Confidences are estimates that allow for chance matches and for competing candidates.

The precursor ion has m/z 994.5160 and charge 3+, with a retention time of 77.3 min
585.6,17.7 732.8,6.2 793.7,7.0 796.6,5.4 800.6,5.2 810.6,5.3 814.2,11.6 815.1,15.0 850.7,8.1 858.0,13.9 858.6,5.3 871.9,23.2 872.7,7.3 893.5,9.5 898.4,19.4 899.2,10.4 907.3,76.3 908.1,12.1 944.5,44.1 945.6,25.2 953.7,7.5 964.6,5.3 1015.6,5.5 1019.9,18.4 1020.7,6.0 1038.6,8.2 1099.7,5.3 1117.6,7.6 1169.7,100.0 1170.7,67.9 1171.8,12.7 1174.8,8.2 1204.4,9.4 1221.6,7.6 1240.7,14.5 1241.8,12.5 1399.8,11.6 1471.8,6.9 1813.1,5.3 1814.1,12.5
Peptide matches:
  EVPSRVQEIWQEFLAPGAPSAINLDSK: 90%
Modifications: none
Molecular formula: C134H209N35O42
Backbone bonds with an ion: 7 of 26
Precursor neutral mass: 2980.526 Da
Stretches of unproven order: E1-Q7, E8-I9, W10-F13, P16-G17, P19-K27
Peak labels: y12++ = 585.6, b7 = 796.6, b13++ = 815.1, b14++ = 871.9, b15-H2O++ or b15-NH3++ = 898.4, b15++ = 907.3, y9 = 944.5, y9 M+1 = 945.6, y10 = 1015.6, b18++ = 1019.9, b9 = 1038.6, y12 = 1169.7, y12 M+1 = 1170.7, y13 = 1240.7, y13 M+1 = 1241.8, b15 = 1813.1

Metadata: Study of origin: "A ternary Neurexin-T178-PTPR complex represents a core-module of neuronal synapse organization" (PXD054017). The study covers Mus musculus and Rattus norvegicus. The sample: material: brain membrane fraction; treatment: affinity purification with anti-GBRG2; method: Orbitrap Elite, CID top10. Cleaved with trypsin. Fragment masses are of low resolution, good to about 0.5 m/z.